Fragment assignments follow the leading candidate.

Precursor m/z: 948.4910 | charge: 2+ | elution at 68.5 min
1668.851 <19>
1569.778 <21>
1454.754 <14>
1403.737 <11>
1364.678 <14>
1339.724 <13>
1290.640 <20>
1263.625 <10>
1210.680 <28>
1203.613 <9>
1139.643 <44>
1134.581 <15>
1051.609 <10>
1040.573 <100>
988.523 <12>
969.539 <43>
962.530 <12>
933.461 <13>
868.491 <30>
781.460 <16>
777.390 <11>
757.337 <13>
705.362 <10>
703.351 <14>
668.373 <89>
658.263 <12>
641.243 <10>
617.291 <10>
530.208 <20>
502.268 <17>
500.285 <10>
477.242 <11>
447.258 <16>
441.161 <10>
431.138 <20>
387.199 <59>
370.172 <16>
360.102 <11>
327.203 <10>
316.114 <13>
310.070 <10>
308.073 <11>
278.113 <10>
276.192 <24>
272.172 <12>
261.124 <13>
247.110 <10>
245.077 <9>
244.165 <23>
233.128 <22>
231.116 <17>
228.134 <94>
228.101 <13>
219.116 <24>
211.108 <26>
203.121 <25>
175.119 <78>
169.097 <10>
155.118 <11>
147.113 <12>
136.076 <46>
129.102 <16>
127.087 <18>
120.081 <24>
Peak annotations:
m/z 175.119: y1 +R
m/z 387.199: y3 +PD
m/z 500.285: y4 +L
m/z 668.373: y6 +PA
m/z 781.460: y7 +L
m/z 868.491: y8 +S
m/z 969.539: y9 +T
m/z 1040.573: y10 +A
m/z 1139.643: y11 +V
m/z 1210.680: y12 +A
m/z 1339.724: y13 +E
m/z 1454.754: y14 +D
m/z 1569.778: y15 +D
m/z 1668.851: y16 +V
m/z 228.134: b2 +VQ
m/z 327.203: b3 +V
m/z 757.337: b7
m/z 370.172: y3-NH3
m/z 211.108: b2-NH3
m/z 169.097: int PA
m/z 245.077: int DE
m/z 316.114: int DEA
m/z 360.102: int DDE
m/z 431.138: int DDEA
Candidate sequences:
1. VQVDDEAVATSLPALPDR (high)
Mods: none; Formula: C81H134N22O30; Calculated mass: 1894.9636 Da; Matched intensity: 56%; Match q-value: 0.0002; Protein's organism: Salpingoeca rosetta; Measured neutral mass: 1894.967 Da; Order not fixed by the main ion series: V1-Q2, P13-A14, P16-D17

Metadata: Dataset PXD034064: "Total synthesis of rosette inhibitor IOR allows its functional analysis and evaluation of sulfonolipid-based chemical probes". Digestion was done with trypsin.